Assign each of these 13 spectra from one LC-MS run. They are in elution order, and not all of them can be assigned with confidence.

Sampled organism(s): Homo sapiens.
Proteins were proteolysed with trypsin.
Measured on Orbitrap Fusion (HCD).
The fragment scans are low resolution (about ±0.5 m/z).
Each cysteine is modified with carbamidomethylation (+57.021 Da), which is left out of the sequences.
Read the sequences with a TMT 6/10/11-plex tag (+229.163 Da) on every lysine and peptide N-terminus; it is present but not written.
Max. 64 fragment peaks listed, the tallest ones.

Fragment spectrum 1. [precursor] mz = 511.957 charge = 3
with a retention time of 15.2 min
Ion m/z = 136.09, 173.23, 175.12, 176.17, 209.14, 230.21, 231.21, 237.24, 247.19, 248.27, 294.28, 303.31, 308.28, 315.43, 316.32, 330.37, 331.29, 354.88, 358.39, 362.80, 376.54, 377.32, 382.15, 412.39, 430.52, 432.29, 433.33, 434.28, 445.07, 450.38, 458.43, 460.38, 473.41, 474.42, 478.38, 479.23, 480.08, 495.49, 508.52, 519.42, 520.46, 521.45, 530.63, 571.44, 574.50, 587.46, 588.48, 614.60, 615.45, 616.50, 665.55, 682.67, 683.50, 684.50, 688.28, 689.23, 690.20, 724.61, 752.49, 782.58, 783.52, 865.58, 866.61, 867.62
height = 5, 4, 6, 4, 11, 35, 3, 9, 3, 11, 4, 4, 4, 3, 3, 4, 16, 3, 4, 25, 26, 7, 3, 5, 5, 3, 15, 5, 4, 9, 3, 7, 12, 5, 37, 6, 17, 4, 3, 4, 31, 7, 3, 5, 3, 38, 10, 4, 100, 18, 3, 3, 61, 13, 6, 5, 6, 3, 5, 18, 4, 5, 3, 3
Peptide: TFHHVYSGK
Match confidence: 0.95
Next best: -
Identified fragments: 136.09 [immonium Y]; 303.31 [a1+]; 331.29 [b1+]; 358.39 [y1-H2O+]; 376.54 [y1+ or b4++]; 433.33 [y2+]; 434.28 [y2+ M+1]; 450.38 [a2+]; 478.38 [b2+]; 479.23 [b2+ M+1]; 520.46 [y3+]; 521.45 [y3+ M+1]; 587.46 [a3+]; 615.45 [b3+]; 616.50 [b3+ M+1]; 683.50 [y4+]; 684.50 [y4+ M+1]; 752.49 [b4+]; 782.58 [y5+]; 783.52 [y5+ M+1]

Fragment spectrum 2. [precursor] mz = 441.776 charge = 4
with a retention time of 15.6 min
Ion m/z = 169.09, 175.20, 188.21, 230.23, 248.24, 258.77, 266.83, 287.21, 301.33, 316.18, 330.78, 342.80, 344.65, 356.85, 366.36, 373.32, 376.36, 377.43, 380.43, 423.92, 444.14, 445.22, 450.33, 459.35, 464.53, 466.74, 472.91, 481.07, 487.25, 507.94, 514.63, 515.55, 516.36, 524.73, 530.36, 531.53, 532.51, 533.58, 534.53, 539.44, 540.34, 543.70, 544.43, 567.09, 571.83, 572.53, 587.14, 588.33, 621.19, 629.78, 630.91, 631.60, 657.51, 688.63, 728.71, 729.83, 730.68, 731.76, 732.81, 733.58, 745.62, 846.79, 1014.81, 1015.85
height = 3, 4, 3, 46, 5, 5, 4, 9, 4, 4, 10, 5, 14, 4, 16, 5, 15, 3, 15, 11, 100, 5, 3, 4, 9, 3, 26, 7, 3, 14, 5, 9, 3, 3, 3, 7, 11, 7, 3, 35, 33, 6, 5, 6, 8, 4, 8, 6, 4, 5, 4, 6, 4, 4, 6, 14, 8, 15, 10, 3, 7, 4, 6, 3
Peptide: no confident match

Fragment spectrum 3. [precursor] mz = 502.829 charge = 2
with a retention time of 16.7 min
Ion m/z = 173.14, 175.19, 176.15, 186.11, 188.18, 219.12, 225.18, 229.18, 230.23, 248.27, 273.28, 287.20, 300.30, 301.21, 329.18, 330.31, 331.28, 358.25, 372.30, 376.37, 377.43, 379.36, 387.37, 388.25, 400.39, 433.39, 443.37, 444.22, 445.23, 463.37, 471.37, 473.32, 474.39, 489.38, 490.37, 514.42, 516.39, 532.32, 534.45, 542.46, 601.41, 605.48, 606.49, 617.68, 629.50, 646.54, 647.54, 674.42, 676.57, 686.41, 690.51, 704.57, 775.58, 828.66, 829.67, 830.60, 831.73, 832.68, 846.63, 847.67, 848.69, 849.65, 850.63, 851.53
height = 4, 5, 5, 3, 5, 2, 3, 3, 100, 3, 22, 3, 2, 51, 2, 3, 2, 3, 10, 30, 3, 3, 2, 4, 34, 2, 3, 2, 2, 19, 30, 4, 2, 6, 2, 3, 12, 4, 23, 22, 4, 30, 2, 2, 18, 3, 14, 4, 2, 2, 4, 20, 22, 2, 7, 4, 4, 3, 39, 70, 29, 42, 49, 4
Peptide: not identified

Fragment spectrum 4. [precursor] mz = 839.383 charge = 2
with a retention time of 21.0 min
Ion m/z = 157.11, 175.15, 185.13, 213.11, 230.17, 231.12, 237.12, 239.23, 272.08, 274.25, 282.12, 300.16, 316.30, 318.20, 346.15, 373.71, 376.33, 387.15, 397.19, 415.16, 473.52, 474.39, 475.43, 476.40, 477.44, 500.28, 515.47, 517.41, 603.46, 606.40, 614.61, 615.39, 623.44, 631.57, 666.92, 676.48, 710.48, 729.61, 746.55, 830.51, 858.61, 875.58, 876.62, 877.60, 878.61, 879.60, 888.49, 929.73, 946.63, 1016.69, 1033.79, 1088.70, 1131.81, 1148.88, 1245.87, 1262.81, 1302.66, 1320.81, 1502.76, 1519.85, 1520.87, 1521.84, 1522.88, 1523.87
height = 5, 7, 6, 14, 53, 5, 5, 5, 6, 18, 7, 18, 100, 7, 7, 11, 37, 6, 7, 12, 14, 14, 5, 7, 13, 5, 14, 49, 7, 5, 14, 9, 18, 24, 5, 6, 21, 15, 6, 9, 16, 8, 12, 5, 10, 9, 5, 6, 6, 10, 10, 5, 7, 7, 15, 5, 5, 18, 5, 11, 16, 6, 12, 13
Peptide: unidentified

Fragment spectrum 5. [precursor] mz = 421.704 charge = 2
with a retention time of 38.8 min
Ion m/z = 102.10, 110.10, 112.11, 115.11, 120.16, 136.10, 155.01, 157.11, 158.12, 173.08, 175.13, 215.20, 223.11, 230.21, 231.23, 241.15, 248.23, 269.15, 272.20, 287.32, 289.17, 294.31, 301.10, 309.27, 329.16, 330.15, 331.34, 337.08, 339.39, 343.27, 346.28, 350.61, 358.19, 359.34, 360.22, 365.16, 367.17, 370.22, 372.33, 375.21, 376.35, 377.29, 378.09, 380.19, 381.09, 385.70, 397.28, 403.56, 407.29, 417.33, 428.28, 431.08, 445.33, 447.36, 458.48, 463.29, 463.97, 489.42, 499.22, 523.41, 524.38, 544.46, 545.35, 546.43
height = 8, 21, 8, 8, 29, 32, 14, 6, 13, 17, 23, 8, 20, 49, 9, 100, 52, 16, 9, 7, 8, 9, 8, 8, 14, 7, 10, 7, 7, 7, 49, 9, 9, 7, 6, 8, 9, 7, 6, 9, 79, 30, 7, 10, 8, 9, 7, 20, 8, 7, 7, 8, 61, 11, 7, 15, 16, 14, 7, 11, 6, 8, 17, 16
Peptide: no reliable match

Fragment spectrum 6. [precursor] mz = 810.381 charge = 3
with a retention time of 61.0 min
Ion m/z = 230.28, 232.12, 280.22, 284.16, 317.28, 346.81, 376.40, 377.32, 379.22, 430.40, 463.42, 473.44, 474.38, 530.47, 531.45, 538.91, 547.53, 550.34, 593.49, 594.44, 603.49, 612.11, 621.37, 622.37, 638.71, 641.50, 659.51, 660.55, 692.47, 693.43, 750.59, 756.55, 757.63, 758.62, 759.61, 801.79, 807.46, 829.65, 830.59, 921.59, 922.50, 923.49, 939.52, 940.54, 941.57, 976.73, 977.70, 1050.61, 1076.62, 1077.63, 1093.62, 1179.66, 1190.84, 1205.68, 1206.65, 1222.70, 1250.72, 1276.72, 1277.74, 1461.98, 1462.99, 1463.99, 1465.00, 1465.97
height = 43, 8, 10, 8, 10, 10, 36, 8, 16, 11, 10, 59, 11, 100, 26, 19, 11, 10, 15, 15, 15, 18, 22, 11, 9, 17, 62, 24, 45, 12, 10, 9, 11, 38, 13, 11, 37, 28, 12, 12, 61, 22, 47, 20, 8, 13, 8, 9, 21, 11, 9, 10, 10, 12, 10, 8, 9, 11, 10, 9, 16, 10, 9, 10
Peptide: none found

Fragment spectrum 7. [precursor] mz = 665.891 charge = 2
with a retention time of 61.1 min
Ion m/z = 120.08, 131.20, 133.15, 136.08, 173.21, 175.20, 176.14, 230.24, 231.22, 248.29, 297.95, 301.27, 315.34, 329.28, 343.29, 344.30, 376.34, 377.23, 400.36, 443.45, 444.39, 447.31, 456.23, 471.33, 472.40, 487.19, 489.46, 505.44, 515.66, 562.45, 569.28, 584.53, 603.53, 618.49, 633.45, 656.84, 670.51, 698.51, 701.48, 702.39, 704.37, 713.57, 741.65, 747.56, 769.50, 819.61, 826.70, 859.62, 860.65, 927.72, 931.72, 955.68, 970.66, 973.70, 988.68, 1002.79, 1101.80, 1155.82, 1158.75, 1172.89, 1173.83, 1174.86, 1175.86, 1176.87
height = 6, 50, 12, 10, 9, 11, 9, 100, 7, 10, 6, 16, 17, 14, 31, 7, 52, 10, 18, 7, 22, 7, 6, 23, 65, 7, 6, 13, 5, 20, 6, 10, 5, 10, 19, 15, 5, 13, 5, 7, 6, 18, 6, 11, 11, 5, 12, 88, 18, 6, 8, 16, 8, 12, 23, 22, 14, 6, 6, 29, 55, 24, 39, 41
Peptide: LEPEAWK
Match confidence: 0.80
Next best: something else 0.20
Identified fragments: 315.34 [a1+]; 343.29 [b1+]; 376.34 [y1+]; 377.23 [y1+ M+1]; 444.39 [a2+]; 472.40 [b2+]; 562.45 [y2+]; 633.45 [y3+]; 656.84 [precursor-H2O++]; 670.51 [a4+]; 698.51 [b4+]; 769.50 [b5+]; 859.62 [y5+]; 860.65 [y5+ M+1]; 955.68 [b6+]; 970.66 [y6-H2O+]; 988.68 [y6+]

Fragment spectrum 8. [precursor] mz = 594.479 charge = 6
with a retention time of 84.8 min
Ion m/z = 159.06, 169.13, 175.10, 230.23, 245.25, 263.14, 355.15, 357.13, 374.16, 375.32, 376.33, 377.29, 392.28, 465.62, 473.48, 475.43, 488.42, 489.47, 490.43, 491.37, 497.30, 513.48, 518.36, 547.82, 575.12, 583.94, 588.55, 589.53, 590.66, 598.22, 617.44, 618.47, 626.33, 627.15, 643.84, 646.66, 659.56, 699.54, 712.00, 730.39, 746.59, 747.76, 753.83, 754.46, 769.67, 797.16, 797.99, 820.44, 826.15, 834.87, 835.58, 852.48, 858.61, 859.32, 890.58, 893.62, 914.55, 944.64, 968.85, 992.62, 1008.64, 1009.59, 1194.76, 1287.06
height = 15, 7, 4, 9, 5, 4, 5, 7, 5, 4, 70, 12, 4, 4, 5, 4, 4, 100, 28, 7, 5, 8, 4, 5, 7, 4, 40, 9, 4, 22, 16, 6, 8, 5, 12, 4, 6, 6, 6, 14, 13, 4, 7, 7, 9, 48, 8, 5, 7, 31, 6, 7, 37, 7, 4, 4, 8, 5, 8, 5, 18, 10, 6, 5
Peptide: FRDEELEHHDIGLDHDAELAPAYAVLK
Match confidence: 0.95
Next best: -
Identified fragments: 245.25 [y2++]; 376.33 [y1+]; 489.47 [y2+]; 490.43 [y2+ M+1]; 588.55 [y3+]; 589.53 [y3+ M+1]; 659.56 [y4+]; 712.00 [b9++]; 730.39 [b16+++]; 769.67 [b10++]; 797.16 [b18+++]; 826.15 [b11++]; 834.87 [b19+++]; 893.62 [y6+]; 914.55 [b22+++]; 1194.76 [b18++]

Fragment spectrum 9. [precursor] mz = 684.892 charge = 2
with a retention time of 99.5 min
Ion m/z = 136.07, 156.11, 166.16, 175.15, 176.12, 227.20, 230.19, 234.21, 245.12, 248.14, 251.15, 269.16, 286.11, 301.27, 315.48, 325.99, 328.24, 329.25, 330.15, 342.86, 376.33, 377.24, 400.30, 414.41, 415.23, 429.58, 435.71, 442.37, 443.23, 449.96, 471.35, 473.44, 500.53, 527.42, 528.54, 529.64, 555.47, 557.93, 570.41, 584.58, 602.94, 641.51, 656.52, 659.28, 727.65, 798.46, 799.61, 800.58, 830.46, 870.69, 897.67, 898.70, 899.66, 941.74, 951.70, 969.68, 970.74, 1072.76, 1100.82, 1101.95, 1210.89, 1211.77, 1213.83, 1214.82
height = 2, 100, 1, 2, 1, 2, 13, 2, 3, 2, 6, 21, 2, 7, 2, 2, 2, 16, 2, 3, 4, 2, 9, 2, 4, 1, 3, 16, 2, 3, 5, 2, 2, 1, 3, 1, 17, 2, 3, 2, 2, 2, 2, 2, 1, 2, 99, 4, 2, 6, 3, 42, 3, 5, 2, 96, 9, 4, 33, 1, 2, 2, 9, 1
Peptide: unidentified

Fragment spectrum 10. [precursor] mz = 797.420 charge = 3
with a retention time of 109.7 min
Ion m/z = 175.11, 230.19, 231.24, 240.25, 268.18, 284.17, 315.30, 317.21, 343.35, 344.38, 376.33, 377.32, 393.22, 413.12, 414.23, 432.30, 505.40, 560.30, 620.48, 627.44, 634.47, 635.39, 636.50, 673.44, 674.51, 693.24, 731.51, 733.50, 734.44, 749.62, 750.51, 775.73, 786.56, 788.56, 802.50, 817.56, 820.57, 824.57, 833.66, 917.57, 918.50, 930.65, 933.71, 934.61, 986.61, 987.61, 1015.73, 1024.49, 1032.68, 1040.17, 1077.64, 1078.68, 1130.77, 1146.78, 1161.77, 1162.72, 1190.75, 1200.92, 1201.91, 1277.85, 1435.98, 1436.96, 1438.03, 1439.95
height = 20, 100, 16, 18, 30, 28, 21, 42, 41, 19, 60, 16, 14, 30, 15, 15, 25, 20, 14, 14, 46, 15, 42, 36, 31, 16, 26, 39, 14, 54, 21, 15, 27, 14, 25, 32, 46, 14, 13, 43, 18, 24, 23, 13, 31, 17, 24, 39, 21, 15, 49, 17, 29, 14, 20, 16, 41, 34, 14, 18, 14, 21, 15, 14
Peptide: ITDDGADCLPGLLSVEEK
Match confidence: 0.99
Next best: -
Identified fragments: 315.30 [a1+]; 343.35 [b1+]; 376.33 [y1+]; 377.32 [y1+ M+1]; 505.40 [y2+]; 634.47 [y3+]; 635.39 [y3+ M+1]; 731.51 [b5+]; 733.50 [y4+]; 734.44 [y4+ M+1]; 802.50 [b6+]; 820.57 [y5+]; 917.57 [b7+]; 918.50 [b7+ M+1]; 933.71 [y6+]; 934.61 [y6+ M+1]; 1015.73 [y17-H2O++]; 1024.49 [y17++]; 1077.64 [b8+]; 1078.68 [b8+ M+1]; 1190.75 [b9+]; 1200.92 [y9+]; 1201.91 [y9+ M+1]

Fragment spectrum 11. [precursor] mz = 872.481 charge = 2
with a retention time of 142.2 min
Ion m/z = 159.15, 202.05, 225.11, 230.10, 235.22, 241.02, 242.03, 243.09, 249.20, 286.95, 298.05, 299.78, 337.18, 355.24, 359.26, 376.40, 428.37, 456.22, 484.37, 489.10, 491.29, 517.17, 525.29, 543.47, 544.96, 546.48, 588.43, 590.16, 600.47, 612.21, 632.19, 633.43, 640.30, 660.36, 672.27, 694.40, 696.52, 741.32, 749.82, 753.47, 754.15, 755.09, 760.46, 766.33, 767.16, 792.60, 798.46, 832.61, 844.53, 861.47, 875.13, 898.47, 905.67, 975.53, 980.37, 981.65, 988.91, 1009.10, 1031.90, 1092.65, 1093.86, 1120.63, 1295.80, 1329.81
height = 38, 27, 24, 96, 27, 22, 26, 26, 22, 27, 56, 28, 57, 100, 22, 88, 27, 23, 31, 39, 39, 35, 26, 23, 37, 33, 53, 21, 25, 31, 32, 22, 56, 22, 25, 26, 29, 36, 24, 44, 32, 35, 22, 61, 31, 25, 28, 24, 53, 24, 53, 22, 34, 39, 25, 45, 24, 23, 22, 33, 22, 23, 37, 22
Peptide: unassigned

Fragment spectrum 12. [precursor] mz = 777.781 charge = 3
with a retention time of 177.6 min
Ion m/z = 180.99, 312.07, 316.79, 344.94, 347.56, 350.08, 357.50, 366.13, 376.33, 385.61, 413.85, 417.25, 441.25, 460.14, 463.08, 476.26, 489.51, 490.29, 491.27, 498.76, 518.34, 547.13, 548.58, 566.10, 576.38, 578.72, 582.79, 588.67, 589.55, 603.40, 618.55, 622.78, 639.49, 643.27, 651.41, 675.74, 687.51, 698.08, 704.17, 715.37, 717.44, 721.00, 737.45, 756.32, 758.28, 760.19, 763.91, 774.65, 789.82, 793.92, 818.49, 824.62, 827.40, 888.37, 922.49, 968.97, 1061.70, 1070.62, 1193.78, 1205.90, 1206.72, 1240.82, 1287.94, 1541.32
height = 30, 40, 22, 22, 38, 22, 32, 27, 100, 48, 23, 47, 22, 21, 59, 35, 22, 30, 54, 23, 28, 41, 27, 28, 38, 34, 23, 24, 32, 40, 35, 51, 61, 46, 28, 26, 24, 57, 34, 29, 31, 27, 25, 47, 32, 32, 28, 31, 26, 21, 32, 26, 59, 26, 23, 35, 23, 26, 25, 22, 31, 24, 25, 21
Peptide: unidentified

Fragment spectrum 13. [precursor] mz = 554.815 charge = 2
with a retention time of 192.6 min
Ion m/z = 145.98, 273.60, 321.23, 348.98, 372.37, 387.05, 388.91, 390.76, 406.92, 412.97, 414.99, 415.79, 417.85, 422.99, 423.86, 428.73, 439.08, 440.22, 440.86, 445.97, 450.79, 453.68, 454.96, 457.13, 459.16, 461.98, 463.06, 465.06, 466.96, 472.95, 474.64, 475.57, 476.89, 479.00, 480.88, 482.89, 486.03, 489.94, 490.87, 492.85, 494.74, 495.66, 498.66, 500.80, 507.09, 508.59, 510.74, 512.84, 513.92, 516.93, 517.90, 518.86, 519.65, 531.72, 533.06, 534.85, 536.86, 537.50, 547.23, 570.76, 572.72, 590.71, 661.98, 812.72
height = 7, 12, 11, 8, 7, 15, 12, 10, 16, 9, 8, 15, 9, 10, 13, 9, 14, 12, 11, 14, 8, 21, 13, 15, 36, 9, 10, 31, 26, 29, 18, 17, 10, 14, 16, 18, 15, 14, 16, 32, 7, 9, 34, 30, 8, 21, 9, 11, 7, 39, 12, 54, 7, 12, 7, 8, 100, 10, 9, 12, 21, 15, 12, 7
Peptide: not identified